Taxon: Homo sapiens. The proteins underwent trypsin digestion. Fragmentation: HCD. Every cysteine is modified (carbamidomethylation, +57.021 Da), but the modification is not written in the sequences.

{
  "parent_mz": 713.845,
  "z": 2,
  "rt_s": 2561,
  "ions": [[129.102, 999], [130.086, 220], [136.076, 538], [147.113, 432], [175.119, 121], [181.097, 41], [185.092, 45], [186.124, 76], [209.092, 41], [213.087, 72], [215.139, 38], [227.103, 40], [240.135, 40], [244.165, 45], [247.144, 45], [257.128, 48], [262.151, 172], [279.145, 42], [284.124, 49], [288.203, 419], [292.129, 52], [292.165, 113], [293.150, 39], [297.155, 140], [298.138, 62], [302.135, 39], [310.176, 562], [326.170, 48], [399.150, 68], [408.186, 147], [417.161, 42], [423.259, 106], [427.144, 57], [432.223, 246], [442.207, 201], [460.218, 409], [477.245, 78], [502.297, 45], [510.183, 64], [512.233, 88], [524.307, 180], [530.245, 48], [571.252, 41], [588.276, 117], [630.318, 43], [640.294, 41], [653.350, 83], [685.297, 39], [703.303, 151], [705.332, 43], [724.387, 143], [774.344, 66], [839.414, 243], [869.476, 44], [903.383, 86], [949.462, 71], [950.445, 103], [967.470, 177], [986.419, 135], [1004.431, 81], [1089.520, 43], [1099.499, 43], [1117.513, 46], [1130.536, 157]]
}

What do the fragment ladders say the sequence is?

The uncharged mass of the precursor at m/z 713.845 (2+) is 1425.675 Da.

Reading the y ions from the C-terminus, with water plus a proton (19.018) as the start:
y1 147.113: +128.095 = K
y2 310.176: +163.063 = Y
y3 423.259: +113.083 = L/I
y4 524.307: +101.048 = T
y5 653.350: +129.043 = E
y6 724.387: +71.037 = A
y7 839.414: +115.027 = D
y8 967.470: +128.056 = Q
y9 1130.536: +163.066 = Y
Final y -> MH+: 296.15 = an unresolved gap

Beginning at a proton (1.007), read the b ions from the N-terminus:
b? 297.155: +296.148 = an unresolved gap
b? 460.218: +163.063 = Y
b? 588.276: +128.058 = Q
b? 703.303: +115.027 = D
b? 774.344: +71.041 = A
b? 903.383: +129.039 = E
b? 1004.431: +101.048 = T
b? 1117.513: +113.082 = L/I
Subtracting water and the last b ion from MH+: 291.16 = maybe K + Y; order not shown

That gives <gap 296.148>YQDAETLYK; these steps do not settle the rest. L = Leu or Ile.

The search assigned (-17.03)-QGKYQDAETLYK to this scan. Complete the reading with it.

296.148 = (-17.03)-QGK (calculated 296.148)
Total: 1425.678 Da calculated, 1425.675 Da from the precursor.

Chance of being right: 99%
Assignments: 147.11 [y1] | 310.18 [y2] | 423.26 [y3] | 524.31 [y4] | 653.35 [y5] | 724.39 [y6] | 839.41 [y7] | 967.47 [y8] | 1130.54 [y9] | 297.16 [b3] | 460.22 [b4] | 588.28 [b5] | 703.30 [b6] | 774.34 [b7] | 903.38 [b8] | 1004.43 [b9] | 1117.51 [b10] | 129.10 [y1-H2O] | 130.09 [y1-NH3] | 292.17 [y2-H2O] | 293.15 [y2-NH3] | 949.46 [y8-H2O] | 950.45 [y8-NH3] | 279.15 [b3-H2O] | 442.21 [b4-H2O] | 571.25 [b5-NH3] | 685.30 [b6-H2O] | 986.42 [b9-H2O] | 1099.50 [b10-H2O] | 432.22 [a4] | 1089.52 [a10] | 705.33 [precursor-NH3++] | 186.12 [int. GK] | 215.14 [int. TL] | 284.12 [int. AET-H2O] | 292.13 [int. YQ] | 302.14 [int. AET] | 417.16 [int. DAET] | 477.25 [int. GKYQ] | 136.08 [immonium Y]